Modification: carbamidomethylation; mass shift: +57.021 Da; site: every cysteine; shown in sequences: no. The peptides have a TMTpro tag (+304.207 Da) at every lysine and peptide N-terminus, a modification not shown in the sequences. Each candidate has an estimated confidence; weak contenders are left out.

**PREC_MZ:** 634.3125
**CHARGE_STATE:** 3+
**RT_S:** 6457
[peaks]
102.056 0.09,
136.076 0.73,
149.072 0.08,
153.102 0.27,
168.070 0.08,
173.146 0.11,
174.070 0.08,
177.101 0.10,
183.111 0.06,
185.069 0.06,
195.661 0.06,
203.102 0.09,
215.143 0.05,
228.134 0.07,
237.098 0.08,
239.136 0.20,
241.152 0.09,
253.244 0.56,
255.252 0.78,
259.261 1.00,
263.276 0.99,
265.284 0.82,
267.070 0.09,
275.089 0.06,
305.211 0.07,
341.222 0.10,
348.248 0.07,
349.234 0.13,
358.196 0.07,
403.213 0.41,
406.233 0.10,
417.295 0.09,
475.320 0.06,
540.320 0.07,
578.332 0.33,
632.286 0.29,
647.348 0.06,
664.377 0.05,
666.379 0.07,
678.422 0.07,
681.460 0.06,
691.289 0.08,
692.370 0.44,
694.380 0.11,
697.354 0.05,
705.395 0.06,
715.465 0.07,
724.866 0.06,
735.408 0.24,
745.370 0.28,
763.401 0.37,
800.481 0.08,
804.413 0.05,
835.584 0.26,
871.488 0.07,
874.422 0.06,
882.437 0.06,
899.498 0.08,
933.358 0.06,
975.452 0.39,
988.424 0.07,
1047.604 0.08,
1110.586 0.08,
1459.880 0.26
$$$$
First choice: ICNAYTELNDPMR
Certainty: 99%
Modified residues: only the fixed ones | Monoisotopic mass: 1899.9144 Da | Precursor error: +0.7 ppm | Explained intensity: 29% | Cleavages seen: 8 of 12 | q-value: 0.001 | From protein: Lysine--tRNA ligase (KARS1, P37879) | Location: 495-507 | Organism: Cricetulus griseus | Termini: one end was not made by the enzyme | Stretches of unproven order: I1-C2, N9-D10, P11-R13
Fragment annotation: immonium E at 102.056 | immonium Y at 136.076 | y3 at 403.213 | b2 at 578.332 | y5 at 632.286 | a3 at 664.377 | b3 at 692.370 | y6 at 745.370 | b4 at 763.401 | y7 at 874.422 | y8 at 975.452

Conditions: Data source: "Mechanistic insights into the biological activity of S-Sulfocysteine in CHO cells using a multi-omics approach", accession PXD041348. Sample organism: Cricetulus griseus. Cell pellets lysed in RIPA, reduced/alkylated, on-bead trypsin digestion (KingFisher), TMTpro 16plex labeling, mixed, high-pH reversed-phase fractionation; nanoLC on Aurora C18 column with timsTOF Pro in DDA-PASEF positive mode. The sample: run type: fraction series; strain: CHO-K1 GS; material: cells; extract: tryptic peptides, high pH reversed-phase fraction; fraction: fraction 2. Enzyme: trypsin. Mass spectrometer used: timsTOF Pro.